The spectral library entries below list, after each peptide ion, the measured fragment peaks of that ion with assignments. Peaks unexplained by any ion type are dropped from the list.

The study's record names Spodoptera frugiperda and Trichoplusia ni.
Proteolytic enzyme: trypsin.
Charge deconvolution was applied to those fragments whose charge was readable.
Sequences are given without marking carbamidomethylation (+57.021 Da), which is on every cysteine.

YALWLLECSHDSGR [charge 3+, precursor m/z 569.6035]
(136.076, 100) <Y immonium>
(1060.448, 66) <y9>
(207.113, 62) <a2>
(235.107, 54) <b2>
(947.363, 53) <y8>
(272.176, 46) <internal LW-CO>
(818.319, 45) <y7>
(199.181, 42) <internal LL-CO>
(300.171, 41) <internal LW>
(159.092, 40) <W immonium>
(319.172, 36) <y3>
(1173.532, 34) <y10>
(929.352, 29) <y8-H2O>
(227.175, 24) <internal LL>
(658.290, 24) <y6>
(571.258, 19) <y5>
(175.119, 17) <y1>
(110.072, 17) <H immonium>
(434.199, 15) <y4>
(215.139, 12) <internal LE-CO>
(243.134, 12) <internal LE>
(1342.583, 8) <y11-NH3>
(348.192, 7) <b3>
(157.134, 6) <internal AL-CO>
(1359.602, 5) <y11>
(371.208, 5) <internal ALW>
(413.255, 5) <internal LWL>
(133.043, 5) <C(cam) immonium>
(356.219, 4) <internal LLE>
(232.141, 4) <y2>
(185.129, 4) <internal AL>
(158.093, 3) <y1-NH3>
(801.299, 3) <y7-NH3>
(1042.431, 2) <y9-H2O>
(484.293, 2) <internal ALWL>
(534.271, 2) <b4>
(403.162, 2) <internal LEC>
(112.087, 2) <R-NH3 immonium>
(225.098, 2) <internal SH>
(1043.419, 2) <y9-NH3>
ID confidence: 0.99

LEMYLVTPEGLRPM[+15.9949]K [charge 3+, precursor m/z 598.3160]
(136.076, 100) <Y immonium>
(243.134, 63) <b2>
(215.139, 61) <a2>
(472.251, 45) <y8++>
(879.506, 39) <y8-CH4SO>
(943.503, 35) <y8>
(129.103, 32) <y1-H2O>
(1044.553, 31) <y9>
(572.317, 29) <y10++>
(147.113, 27) <y1>
(980.553, 16) <y9-CH4SO>
(130.087, 16) <y1-NH3>
(408.197, 14) <internal MYL>
(717.407, 12) <y6>
(846.456, 8) <y7>
(327.201, 5) <y3-CH4SO>
(1079.623, 5) <y10-CH4SO>
(653.411, 5) <y6-CH4SO>
(314.207, 4) <internal LVT>
(112.087, 4) <R-NH3 immonium>
(374.176, 4) <b3>
ID confidence: 0.99

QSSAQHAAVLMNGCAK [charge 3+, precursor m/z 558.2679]
(110.072, 100) <H immonium>
(621.273, 79) <b6-H2O>
(764.332, 70) <b8-NH3>
(680.285, 63) <y6>
(692.310, 63) <b7-H2O>
(763.347, 59) <b8-H2O>
(549.244, 57) <y5>
(693.295, 45) <b7-NH3>
(793.369, 44) <y7>
(484.215, 43) <b5-H2O>
(863.402, 41) <b9-NH3>
(129.102, 39) <y1-H2O>
(435.202, 36) <y4>
(622.258, 32) <b6-NH3>
(147.113, 27) <y1>
(963.474, 22) <y9>
(862.417, 20) <b9-H2O>
(892.437, 18) <y8>
(218.150, 17) <y2>
(130.087, 16) <y1-NH3>
(378.180, 15) <y3>
(532.218, 15) <y5-NH3>
(1034.512, 14) <y10>
(198.088, 12) <b2-H2O>
(332.103, 11) <internal NGC>
(133.043, 11) <C(cam) immonium>
(209.104, 10) <internal HA>
(1171.579, 10) <y11>
(201.123, 9) <y2-NH3>
(188.103, 9) <a2>
(200.139, 8) <y2-H2O>
(975.506, 8) <b10-H2O>
(976.488, 8) <b10-NH3>
(663.257, 7) <y6-NH3>
(303.110, 7) <internal MNG>
(199.072, 7) <b2-NH3>
(216.098, 7) <b2>
(356.157, 6) <b4-H2O>
(280.141, 6) <internal HAA>
(171.113, 5) <internal AV>
(242.150, 5) <internal AAV>
(776.342, 4) <y7-NH3>
(246.090, 4) <internal MN>
(337.161, 4) <internal AQH>
(266.126, 4) <internal QH>
(172.071, 4) <internal NG>
(424.195, 4) <internal SAQH>
(218.060, 3) <internal GC>
ID confidence: 0.99

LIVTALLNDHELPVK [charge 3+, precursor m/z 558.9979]
(199.181, 100) <a2>
(227.175, 35) <b2>
(1064.574, 29) <y9>
(951.488, 28) <y8>
(343.234, 25) <y3>
(147.113, 24) <y1>
(130.086, 16) <y1-NH3>
(129.102, 15) <y1-H2O>
(110.072, 15) <H immonium>
(286.176, 13) <internal TAL>
(1177.658, 11) <y10>
(1248.697, 11) <y11>
(456.318, 9) <y4>
(1349.751, 8) <y12>
(496.176, 8) <internal NDHE>
(837.446, 6) <y7>
(246.182, 4) <y2>
(385.246, 4) <internal IVTA>
(310.212, 3) <internal LPV>
(399.261, 3) <internal TALL>
(380.194, 3) <internal HEL>
(585.356, 3) <y5>
(362.179, 2) <internal HEL-H2O>
(343.161, 2) <internal LND>
(495.220, 2) <internal DHEL>
(1047.555, 2) <y9-NH3>
(367.138, 1) <internal NDH>
ID confidence: 0.99

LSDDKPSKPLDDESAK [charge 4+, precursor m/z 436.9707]
(129.103, 100) <y1-H2O>
(874.415, 43) <y8>
(1186.597, 21) <y11>
(147.113, 20) <y1>
(130.087, 18) <y1-NH3>
(313.187, 16) <internal KPS>
(664.278, 14) <y6>
(777.363, 10) <y7>
(173.129, 7) <a2>
(549.250, 7) <y5>
(305.183, 7) <y3>
(434.225, 6) <y4>
(1002.511, 5) <y9>
(441.198, 5) <internal PLDD>
(218.150, 5) <y2>
(1631.779, 5) <y15>
(201.124, 4) <b2>
(416.214, 4) <y4-H2O>
(1089.538, 4) <y10>
(326.171, 4) <internal PLD>
(318.092, 3) <internal SDD>
(1429.713, 2) <y13>
(570.238, 2) <internal PLDDE>
(295.177, 2) <internal KPS-H2O>
(856.407, 2) <y8-H2O>
(1168.575, 2) <y11-H2O>
(200.140, 2) <y2-H2O>
ID confidence: 0.99